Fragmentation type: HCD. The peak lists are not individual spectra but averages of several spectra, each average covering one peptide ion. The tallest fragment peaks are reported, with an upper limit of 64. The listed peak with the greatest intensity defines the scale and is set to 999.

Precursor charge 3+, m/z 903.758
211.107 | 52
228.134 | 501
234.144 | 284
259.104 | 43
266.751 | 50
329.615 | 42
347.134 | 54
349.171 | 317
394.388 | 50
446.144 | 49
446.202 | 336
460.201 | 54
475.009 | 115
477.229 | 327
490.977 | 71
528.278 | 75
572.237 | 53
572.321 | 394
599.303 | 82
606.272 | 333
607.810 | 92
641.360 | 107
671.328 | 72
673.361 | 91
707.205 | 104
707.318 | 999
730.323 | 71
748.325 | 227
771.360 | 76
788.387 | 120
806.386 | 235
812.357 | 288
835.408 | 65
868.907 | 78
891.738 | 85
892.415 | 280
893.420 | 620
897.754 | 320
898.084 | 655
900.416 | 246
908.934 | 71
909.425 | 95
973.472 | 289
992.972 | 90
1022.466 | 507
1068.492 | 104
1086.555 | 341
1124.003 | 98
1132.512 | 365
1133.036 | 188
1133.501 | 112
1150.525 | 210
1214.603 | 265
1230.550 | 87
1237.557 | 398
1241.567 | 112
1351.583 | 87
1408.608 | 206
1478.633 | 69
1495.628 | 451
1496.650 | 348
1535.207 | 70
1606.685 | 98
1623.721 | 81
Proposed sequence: VQW[Oxidation]K[Oxidation]VDNALQSGNSQESVTEQDSK (99%)
PTMs: oxidation on W3 and oxidation on K4
Chemical formula: C111H177N33O46
Intensity explained: 82%
Bond coverage: 19 of 23
Peak labels: y2 = 234.144, y3 = 349.171, y4 = 477.229, y5 = 606.272, y6 = 707.318, y7 = 806.386, y8 = 893.420, y9 = 1022.466, y10 = 1150.525, y11 = 1237.557, y12 = 1351.583, y13 = 1408.608, y14 = 1495.628, y14++ = 748.325, y15 = 1623.721, y15++ = 812.357, y16++ = 868.907, y20++ = 1068.492, y22++ = 1241.567, b2 = 228.134, b5 = 673.361, b6 = 788.387, b8 = 973.472, b9 = 1086.555, b10 = 1214.603, b10++ = 607.810, b16++ = 908.934, y4-NH3 = 460.201, y10-H2O = 1132.512, y10-NH3 = 1133.501, y14-NH3 = 1478.633, y15-NH3 = 1606.685, b2-NH3 = 211.107, b6-NH3 = 771.360, b10-NH3++ = 599.303, b12-NH3++ = 671.328, b15-H2O++ = 835.408, b16-NH3++ = 900.416, b18-H2O++ = 992.972, precursor-H2O+++ = 897.754, precursor-NH3+++ = 898.084, internal-SGN = 259.104, b16++ isotope = 909.425, y14 isotope = 1496.650